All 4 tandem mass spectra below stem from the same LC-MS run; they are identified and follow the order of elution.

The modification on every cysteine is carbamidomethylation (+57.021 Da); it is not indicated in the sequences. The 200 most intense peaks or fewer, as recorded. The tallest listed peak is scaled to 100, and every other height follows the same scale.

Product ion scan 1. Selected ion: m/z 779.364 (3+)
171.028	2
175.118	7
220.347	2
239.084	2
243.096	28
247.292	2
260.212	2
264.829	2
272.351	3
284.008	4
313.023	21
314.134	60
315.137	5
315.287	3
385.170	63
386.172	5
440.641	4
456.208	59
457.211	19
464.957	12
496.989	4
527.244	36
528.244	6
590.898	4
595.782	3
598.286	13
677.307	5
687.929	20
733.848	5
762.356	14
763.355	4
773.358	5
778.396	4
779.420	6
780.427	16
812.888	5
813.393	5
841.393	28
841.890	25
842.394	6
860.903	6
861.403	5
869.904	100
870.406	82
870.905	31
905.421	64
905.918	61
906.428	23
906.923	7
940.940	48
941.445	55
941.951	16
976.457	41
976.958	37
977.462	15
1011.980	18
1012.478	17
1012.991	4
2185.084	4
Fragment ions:
* 175.118 = y1+
* 243.096 = b2+
* 314.134 = b3+
* 315.137 = b3+ 13C
* 385.170 = b4+
* 386.172 = b4+ 13C
* 456.208 = b5+
* 457.211 = b5+ 13C
* 527.244 = b6+
* 528.244 = b6+ 13C
* 598.286 = b7+
* 677.307 = y14++
* 733.848 = y15++
* 762.356 = y16++
* 773.358 = p-H2O+++
* 812.888 = y17++
* 813.393 = y17++ 13C
* 841.393 = y18++
* 841.890 = y18++ 13C
* 842.394 = y18++ 13C2
* 860.903 = y19-H2O++
* 861.403 = y19-H2O++ 13C
* 869.904 = y19++
* 870.406 = y19++ 13C
* 870.905 = y19++ 13C2
* 905.421 = y20++
* 905.918 = y20++ 13C
* 906.428 = y20++ 13C2
* 906.923 = y20++ 13C3
* 940.940 = y21++
* 941.445 = y21++ 13C
* 941.951 = y21++ 13C2
* 976.457 = y22++
* 976.958 = y22++ 13C
* 977.462 = y22++ 13C2
* 1011.980 = y23++
* 1012.478 = y23++ 13C
Peptide call: [Acetyl]-AEAAAAAGGTGLGAGASYGSAADRDR 90%
Source protein: Alkyldihydroxyacetonephosphate synthase, peroxisomal (AGPS, O00116) | Neutral mass: 2335.070 Da

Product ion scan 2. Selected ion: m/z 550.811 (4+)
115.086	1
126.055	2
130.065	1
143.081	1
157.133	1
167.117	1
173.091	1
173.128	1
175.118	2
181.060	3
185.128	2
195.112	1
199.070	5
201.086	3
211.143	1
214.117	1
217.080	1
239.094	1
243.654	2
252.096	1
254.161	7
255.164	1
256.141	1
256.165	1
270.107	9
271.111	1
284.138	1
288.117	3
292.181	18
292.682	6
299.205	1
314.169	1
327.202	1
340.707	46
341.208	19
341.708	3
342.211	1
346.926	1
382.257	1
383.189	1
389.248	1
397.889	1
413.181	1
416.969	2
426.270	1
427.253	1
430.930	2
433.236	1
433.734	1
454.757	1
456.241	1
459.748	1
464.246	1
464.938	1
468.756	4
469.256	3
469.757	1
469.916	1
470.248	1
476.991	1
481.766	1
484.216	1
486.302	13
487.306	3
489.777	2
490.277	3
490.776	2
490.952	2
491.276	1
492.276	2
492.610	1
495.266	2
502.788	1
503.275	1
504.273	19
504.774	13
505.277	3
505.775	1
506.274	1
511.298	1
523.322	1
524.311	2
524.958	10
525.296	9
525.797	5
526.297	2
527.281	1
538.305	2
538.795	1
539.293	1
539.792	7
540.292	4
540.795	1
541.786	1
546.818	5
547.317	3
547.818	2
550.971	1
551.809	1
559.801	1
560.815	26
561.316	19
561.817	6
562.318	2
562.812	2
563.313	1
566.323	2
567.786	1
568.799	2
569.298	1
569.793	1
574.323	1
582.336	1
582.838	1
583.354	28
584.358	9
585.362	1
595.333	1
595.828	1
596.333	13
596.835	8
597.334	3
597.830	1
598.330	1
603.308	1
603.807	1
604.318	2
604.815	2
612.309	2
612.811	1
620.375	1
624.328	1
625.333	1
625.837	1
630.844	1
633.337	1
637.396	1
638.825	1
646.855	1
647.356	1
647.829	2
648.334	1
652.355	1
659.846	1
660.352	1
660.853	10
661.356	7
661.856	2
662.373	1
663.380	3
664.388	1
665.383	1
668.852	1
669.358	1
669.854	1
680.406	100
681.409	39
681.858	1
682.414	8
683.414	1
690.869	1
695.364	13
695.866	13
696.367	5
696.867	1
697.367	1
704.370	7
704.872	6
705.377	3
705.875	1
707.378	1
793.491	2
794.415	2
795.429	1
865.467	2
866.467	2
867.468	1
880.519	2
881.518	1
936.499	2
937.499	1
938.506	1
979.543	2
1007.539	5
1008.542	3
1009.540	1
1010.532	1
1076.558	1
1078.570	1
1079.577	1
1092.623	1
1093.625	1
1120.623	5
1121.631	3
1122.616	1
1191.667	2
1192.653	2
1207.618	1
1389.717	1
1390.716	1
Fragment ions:
* 115.086 = internal AA-CO
* 143.081 = internal AA
* 157.133 = internal AL-CO
* 167.117 = internal PP-CO
* 173.091 = internal EA-CO
* 175.118 = y1+
* 185.128 = internal AL
* 195.112 = internal PP
* 199.070 = internal ES-H2O
* 201.086 = internal EA
* 211.143 = internal LP
* 214.117 = internal AAA
* 217.080 = internal ES
* 243.654 = y4++
* 254.161 = b2+
* 255.164 = b2+ 13C
* 256.141 = internal PW-CO
* 256.165 = internal AAL
* 270.107 = internal AES-H2O
* 271.111 = internal AES-H2O 13C
* 284.138 = internal PW
* 288.117 = internal AES
* 292.181 = y5++
* 292.682 = y5++ 13C
* 314.169 = internal LAE
* 327.202 = internal AAAL
* 340.707 = y6++
* 341.208 = y6++ 13C
* 341.708 = y6++ 13C2
* 342.211 = y6++ 13C3
* 382.257 = b3+
* 389.248 = y3+
* 397.889 = b11+++
* 413.181 = internal PWE
* 433.236 = b7++
* 433.734 = b7++ 13C
* 459.748 = b8-H2O++
* 468.756 = b8++
* 469.256 = b8++ 13C
* 469.757 = b8++ 13C2
* 469.916 = b13+++
* 470.248 = b13+++ 13C
* 484.216 = internal PWEA
* 486.302 = y4+
* 487.306 = y4+ 13C
* 495.266 = b9-H2O++
* 504.273 = b9++
* 504.774 = b9++ 13C
* 505.277 = b9++ 13C2
* 505.775 = b9++ 13C3
* 560.815 = b10++
* 561.316 = b10++ 13C
* 561.817 = b10++ 13C2
* 562.318 = b10++ 13C3
* 566.323 = y5-NH3+
* 583.354 = y5+
* 584.358 = y5+ 13C
* 585.362 = y5+ 13C2
* 596.333 = b11++
* 596.835 = b11++ 13C
* 597.334 = b11++ 13C2
* 660.853 = b12++
* 661.356 = b12++ 13C
* 661.856 = b12++ 13C2
* 663.380 = y6-NH3+
* 664.388 = y6-NH3+ 13C
* 665.383 = b5+
* 680.406 = y6+
* 681.409 = y6+ 13C
* 682.414 = y6+ 13C2
* 683.414 = y6+ 13C3
* 695.364 = b13-H2O++
* 695.866 = b13-H2O++ 13C
* 696.367 = b13-H2O++ 13C2
* 696.867 = b13-H2O++ 13C3
* 704.370 = b13++
* 704.872 = b13++ 13C
* 705.377 = b13++ 13C2
* 705.875 = b13++ 13C3
* 793.491 = y7+
* 865.467 = b7+
* 866.467 = b7+ 13C
* 867.468 = b7+ 13C2
* 880.519 = y8+
* 881.518 = y8+ 13C
* 936.499 = b8+
* 937.499 = b8+ 13C
* 938.506 = b8+ 13C2
* 979.543 = a9+
* 1007.539 = b9+
* 1008.542 = b9+ 13C
* 1009.540 = b9+ 13C2
* 1092.623 = a10+
* 1093.625 = a10+ 13C
* 1120.623 = b10+
* 1121.631 = b10+ 13C
* 1191.667 = b11+
* 1389.717 = b13-H2O+
* 1390.716 = b13-H2O+ 13C
Peptide call: RPKPWEAAALAESLPPPTLR 99%
Source protein: Peroxisomal biogenesis factor 39 (PEX39, Q5I0X4) | Neutral mass: 2199.215 Da

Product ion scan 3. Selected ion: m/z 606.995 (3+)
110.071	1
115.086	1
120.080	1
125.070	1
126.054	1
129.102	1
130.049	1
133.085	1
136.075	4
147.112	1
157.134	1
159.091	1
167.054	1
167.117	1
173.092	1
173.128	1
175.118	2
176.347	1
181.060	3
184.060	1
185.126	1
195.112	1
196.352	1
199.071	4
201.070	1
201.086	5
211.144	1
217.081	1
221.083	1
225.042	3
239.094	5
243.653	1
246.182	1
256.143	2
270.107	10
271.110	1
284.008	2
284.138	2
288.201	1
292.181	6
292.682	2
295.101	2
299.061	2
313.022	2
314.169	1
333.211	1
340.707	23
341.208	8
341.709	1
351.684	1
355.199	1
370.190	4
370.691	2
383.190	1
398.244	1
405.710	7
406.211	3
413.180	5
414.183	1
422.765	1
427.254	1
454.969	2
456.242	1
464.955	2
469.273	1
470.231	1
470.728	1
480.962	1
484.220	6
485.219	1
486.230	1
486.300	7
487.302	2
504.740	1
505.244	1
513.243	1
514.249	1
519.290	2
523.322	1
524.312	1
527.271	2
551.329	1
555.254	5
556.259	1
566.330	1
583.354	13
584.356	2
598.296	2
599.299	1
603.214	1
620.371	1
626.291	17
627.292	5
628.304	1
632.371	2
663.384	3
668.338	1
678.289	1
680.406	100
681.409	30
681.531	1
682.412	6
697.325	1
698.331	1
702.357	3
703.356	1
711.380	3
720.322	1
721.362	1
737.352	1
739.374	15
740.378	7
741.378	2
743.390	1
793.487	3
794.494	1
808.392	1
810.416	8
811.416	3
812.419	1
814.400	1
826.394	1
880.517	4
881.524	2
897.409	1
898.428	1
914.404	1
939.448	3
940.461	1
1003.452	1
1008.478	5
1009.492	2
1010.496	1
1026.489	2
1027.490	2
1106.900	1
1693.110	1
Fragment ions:
* 157.134 = internal AL-CO
* 159.091 = immonium W
* 167.117 = internal PP-CO
* 173.092 = internal EA-CO
* 175.118 = y1+
* 185.126 = internal AL
* 195.112 = internal PP
* 199.071 = internal ES-H2O
* 201.086 = internal EA
* 211.144 = internal LP
* 217.081 = internal ES
* 243.653 = y4++
* 256.143 = a2+
* 284.138 = b2+
* 288.201 = y2+
* 292.181 = y5++
* 292.682 = y5++ 13C
* 314.169 = internal LAE
* 340.707 = y6++
* 341.208 = y6++ 13C
* 341.709 = y6++ 13C2
* 413.180 = b3+
* 414.183 = b3+ 13C
* 469.273 = y4-NH3+
* 484.220 = b4+
* 485.219 = b4+ 13C
* 486.300 = y4+
* 487.302 = y4+ 13C
* 555.254 = b5+
* 556.259 = b5+ 13C
* 566.330 = y5-NH3+
* 583.354 = y5+
* 584.356 = y5+ 13C
* 598.296 = a6+
* 599.299 = a6+ 13C
* 626.291 = b6+
* 627.292 = b6+ 13C
* 663.384 = y6-NH3+
* 680.406 = y6+
* 681.409 = y6+ 13C
* 682.412 = y6+ 13C2
* 711.380 = a7+
* 721.362 = b7-H2O+
* 739.374 = b7+
* 740.378 = b7+ 13C
* 741.378 = b7+ 13C2
* 793.487 = y7+
* 794.494 = y7+ 13C
* 810.416 = b8+
* 811.416 = b8+ 13C
* 812.419 = b8+ 13C2
* 880.517 = y8+
* 881.524 = y8+ 13C
* 939.448 = b9+
* 1008.478 = b10-H2O+
* 1026.489 = b10+
* 1027.490 = b10+ 13C
Peptide call: PWEAAALAESLPPPTLR 99%
Source protein: Peroxisomal biogenesis factor 39 (PEX39, Q5I0X4) | Neutral mass: 1817.963 Da

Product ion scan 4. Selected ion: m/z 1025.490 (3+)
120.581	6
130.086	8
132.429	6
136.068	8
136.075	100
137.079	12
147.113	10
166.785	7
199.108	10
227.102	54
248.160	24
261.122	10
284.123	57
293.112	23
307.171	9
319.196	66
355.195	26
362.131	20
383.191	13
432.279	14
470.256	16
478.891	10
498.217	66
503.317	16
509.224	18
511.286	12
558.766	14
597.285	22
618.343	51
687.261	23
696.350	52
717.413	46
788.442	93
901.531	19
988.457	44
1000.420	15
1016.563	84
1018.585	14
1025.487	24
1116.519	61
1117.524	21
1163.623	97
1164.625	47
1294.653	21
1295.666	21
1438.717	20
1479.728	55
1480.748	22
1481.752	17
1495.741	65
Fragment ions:
* 130.086 = y1-NH3+
* 136.075 = immonium Y
* 137.079 = immonium Y 13C
* 147.113 = y1+
* 199.108 = internal PE-CO
* 227.102 = internal PE
* 248.160 = y2+
* 261.122 = internal YP
* 284.123 = internal PEG
* 293.112 = internal EY
* 319.196 = y3+
* 383.191 = internal PEGV
* 432.279 = y4+
* 498.217 = internal PEGVD
* 503.317 = y5+
* 597.285 = internal PEGVDV
* 618.343 = y6+
* 687.261 = b6-NH3+
* 717.413 = y7+
* 788.442 = y8+
* 901.531 = y9+
* 1000.420 = b9-NH3+
* 1016.563 = y10+
* 1116.519 = b10+
* 1117.524 = b10+ 13C
* 1163.623 = y11+
* 1164.625 = y11+ 13C
* 1294.653 = y12+
* 1295.666 = y12+ 13C
* 1479.728 = y15+
Peptide call: QEYPEGVDVVYESVGGAMFDLAVDALATK selected as M+1 90%
Source protein: Prostaglandin reductase 3 (PTGR3, Q8N4Q0) | Neutral mass: 3073.448 Da (M+1 peak)

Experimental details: Source species: Homo sapiens. Protease: trypsin. Fragmentation type: HCD.